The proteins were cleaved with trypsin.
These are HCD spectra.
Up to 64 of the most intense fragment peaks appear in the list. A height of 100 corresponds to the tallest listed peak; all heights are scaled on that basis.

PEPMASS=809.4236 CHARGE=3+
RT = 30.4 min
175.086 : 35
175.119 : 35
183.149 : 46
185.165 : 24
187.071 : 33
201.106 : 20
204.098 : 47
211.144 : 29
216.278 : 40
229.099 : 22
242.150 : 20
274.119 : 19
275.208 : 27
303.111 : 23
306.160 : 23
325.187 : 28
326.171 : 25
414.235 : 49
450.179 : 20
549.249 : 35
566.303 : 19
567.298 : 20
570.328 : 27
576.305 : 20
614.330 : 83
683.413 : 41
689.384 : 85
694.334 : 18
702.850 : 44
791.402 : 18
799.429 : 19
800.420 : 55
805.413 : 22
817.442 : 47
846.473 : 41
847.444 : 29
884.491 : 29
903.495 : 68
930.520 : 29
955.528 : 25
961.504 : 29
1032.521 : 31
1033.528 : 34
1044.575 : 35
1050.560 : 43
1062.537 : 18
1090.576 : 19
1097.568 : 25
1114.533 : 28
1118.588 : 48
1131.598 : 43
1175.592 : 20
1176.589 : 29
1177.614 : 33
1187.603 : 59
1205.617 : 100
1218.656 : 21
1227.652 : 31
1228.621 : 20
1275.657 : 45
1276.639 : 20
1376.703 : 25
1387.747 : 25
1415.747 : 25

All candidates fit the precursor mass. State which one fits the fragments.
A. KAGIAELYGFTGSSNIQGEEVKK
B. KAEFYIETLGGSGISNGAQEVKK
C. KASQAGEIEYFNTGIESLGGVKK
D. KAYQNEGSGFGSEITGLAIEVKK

The answer is A, KAGIAELYGFTGSSNIQGEEVKK.

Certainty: high
What each peak is: y2 at 275.208 | y6 at 689.384 | y7 at 817.442 | y8 at 930.520 | y9 at 1044.575 | y10 at 1131.598 | y10++ at 566.303 | y11 at 1218.656 | y12 at 1275.657 | y13 at 1376.703 | b6 at 570.328 | b7 at 683.413 | b8 at 846.473 | b9 at 903.495 | b10 at 1050.560 | b11++ at 576.305 | b16++ at 805.413 | y7-H2O at 799.429 | y7-NH3 at 800.420 | b10-NH3 at 1033.528 | b11-H2O++ at 567.298 | internal AGI at 242.150